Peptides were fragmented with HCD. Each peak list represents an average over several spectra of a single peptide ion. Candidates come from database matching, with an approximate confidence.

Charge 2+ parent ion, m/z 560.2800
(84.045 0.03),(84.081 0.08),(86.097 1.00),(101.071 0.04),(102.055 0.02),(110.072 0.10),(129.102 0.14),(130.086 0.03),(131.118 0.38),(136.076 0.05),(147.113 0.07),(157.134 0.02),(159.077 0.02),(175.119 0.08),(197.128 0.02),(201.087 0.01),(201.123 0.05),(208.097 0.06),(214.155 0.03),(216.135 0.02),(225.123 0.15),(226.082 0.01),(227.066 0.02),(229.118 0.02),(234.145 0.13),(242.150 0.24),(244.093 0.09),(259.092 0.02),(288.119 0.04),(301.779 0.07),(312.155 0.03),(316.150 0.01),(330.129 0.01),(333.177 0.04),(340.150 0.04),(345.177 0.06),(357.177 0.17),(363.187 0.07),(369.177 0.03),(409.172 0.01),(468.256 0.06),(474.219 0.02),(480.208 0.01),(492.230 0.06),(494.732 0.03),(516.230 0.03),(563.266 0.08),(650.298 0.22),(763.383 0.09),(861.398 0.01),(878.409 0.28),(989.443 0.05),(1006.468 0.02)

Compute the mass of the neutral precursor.
(m/z − 1.00728) × 2 = 1118.545 Da.

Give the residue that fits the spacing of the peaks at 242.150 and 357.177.
The separation is 115.027, consistent with aspartate (D) at residue mass 115.027.

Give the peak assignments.
147.113 = y1 +K, 234.145 = y2 +S, 363.187 = y3 +E, 492.230 = y4 +E, 563.266 = y5 +A, 650.298 = y6 +S, 763.383 = y7 +I, 878.409 = y8 +D, 1006.468 = y9 +Q, 242.150 = b2 +LQ, 357.177 = b3 +D, 129.102 = y1-H2O, 130.086 = y1-NH3, 216.135 = y2-H2O, 345.177 = y3-H2O, 474.219 = y4-H2O, 989.443 = y9-NH3, 494.732 = y9-H2O++, 225.123 = b2-NH3, 340.150 = b3-NH3, 214.155 = a2, 159.077 = internal SA, 201.087 = internal AE, 201.123 = internal IS, 229.118 = internal DI, 244.093 = internal QD, 259.092 = internal EE, 288.119 = internal SAE, 316.150 = internal DIS, 330.129 = internal AEE, 84.045 = imm(E-H2O), 84.081 = imm(K-NH3), 86.097 = imm(L/I), 101.071 = imm(Q), 102.055 = imm(E)

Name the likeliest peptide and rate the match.
  LQDISAEESK, 99%